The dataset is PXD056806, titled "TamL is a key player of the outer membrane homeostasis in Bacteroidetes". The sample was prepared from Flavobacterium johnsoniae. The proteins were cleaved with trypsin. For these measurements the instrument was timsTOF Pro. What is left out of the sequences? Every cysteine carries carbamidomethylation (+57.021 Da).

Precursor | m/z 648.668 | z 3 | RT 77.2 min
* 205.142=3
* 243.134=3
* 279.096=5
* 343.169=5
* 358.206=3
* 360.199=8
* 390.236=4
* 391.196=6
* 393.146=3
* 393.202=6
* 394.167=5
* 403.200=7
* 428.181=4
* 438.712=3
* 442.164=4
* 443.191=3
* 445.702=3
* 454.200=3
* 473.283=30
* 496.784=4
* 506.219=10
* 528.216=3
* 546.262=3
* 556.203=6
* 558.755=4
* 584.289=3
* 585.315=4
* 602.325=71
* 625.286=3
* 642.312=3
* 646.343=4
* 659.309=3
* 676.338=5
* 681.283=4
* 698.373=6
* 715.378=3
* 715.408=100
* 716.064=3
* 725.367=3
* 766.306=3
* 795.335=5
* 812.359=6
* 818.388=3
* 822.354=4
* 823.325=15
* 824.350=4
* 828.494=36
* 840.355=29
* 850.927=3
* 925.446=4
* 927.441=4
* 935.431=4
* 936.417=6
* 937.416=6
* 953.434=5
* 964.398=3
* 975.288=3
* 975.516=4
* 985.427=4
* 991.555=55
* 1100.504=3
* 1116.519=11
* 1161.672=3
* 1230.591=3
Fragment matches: y3 = 360.20, y4 = 473.28, y5 = 602.33, y6 = 715.41, y6²⁺ = 358.21, y7 = 828.49, y8 = 991.56, y10 = 1161.67, b3 = 391.20, b4 = 506.22, b7 = 840.36, b8 = 953.43, y3-NH3 = 343.17, b6-NH3 = 766.31, b7-NH3 = 823.33, b8-H2O = 935.43, b8-NH3 = 936.42, a7 = 812.36, a8 = 925.45, internal LE = 243.13, internal YD = 279.10, internal IYL = 390.24, internal YDY = 442.16, internal NYDY = 556.20, b8-NH3 iso1 = 937.42
Putative peptide: LNYDYNGIYLLELNAR
Confidence in the match: very strong
Close rivals: -
PTMs: none
Chemical formula: C89H134N22O27
Calculated monoisotopic mass: 1942.9789 Da
Explained intensity: 74%
Cleavages seen: 10 of 15
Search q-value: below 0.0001
Stretches of unproven order: L1-Y3, Y5-N6, N14-R16